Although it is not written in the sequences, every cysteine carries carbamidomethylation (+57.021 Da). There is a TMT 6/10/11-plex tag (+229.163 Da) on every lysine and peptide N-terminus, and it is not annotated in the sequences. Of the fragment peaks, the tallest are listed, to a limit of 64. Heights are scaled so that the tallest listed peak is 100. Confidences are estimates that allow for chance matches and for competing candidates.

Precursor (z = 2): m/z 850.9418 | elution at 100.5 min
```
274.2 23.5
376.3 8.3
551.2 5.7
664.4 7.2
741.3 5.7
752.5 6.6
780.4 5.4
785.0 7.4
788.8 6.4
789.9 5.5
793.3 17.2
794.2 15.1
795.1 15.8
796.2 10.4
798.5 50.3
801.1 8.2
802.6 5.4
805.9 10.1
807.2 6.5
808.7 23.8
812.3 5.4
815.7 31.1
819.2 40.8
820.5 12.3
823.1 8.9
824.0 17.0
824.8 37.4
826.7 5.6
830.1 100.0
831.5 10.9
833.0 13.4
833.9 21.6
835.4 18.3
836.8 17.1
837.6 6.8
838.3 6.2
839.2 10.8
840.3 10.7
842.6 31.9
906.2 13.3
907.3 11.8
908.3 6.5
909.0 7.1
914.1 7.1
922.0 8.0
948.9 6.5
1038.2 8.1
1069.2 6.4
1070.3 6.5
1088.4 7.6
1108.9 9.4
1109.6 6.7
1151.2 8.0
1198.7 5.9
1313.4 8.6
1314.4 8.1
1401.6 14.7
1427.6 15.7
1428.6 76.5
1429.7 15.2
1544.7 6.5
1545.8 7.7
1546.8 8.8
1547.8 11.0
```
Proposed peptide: ASYLEIYNEDVR, good
Mods: only the fixed ones
Explained intensity: 13%
Measured neutral mass: 1699.869 Da
Order not fixed by the main ion series: A1-S2, Y7-D10, V11-R12
Annotation: 274.2 is y2, 551.2 is b3, 664.4 is b4, 793.3 is b5, 795.1 is y6, 796.2 is y6+i, 906.2 is b6, 1313.4 is y10, 1314.4 is y10+i, 1427.6 is b10

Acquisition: Origin (species): Homo sapiens. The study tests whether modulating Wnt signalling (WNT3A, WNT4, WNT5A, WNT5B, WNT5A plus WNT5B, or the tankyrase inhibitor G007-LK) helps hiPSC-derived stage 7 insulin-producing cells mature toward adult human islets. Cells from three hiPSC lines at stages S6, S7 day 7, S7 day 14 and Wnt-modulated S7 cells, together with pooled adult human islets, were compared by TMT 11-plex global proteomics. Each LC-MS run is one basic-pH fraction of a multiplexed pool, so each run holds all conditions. Experimental condition: run type: fraction series; material: hiPSC-derived pancreatic endocrine cells and adult pancreatic islets (mixed in TMT pool); extract: basic pH reversed-phase peptide fraction. Proteins were proteolysed with trypsin. Mass spectrometer Orbitrap Fusion, fragmentation CID. Expect fragment mass errors of up to 0.5 m/z.